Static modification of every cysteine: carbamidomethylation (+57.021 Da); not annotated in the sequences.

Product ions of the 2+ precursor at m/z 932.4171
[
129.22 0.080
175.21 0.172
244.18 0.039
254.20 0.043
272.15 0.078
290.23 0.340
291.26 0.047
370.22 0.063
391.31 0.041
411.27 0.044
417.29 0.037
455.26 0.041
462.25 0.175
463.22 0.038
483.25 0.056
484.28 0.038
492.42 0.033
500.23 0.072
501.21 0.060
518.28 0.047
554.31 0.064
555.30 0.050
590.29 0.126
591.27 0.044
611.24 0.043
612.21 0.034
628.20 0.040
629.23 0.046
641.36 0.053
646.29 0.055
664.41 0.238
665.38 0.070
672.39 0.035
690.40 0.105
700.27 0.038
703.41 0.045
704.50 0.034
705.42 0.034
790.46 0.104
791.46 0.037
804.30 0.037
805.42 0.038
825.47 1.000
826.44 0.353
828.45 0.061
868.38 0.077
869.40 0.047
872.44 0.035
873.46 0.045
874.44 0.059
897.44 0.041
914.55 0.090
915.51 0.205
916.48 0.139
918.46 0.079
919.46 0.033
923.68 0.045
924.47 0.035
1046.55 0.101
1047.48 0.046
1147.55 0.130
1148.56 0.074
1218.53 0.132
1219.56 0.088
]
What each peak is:
m/z 175.21: y1
m/z 290.23: y2
m/z 462.25: y4
m/z 463.22: y4 isotope
m/z 500.23: b4-H2O
m/z 518.28: b4
m/z 590.29: y5
m/z 591.27: y5 isotope
m/z 628.20: b5-H2O
m/z 629.23: b5-NH3
m/z 646.29: b5
m/z 700.27: b6-NH3
m/z 703.41: y6
m/z 790.46: y7
m/z 791.46: y7 isotope
m/z 918.46: y8
m/z 919.46: y8 isotope
m/z 1046.55: y9
m/z 1047.48: y9 isotope
m/z 1147.55: y10
m/z 1148.56: y10 isotope
m/z 1218.53: y11
m/z 1219.56: y11 isotope
Matches:
1) ECNNQATQQSLKGDDR, almost certain
Chemical formula: C71H118N26O31S
Precursor error: +1.0 ppm
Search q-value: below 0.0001
From protein: Phosphate starvation-inducible protein PsiF (psiF, P0AFM4)
Location: 79-94
Measured neutral mass: 1862.820 Da
Order taken from the database: E1-N4, G13-D14

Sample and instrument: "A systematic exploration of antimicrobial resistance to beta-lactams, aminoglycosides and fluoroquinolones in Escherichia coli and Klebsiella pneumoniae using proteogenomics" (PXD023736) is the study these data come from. The sample was prepared from Escherichia coli. Digest: trypsin. Mass spectrometer Orbitrap Fusion Lumos, fragmentation HCD. Fragment m/z values are accurate only to about 0.5.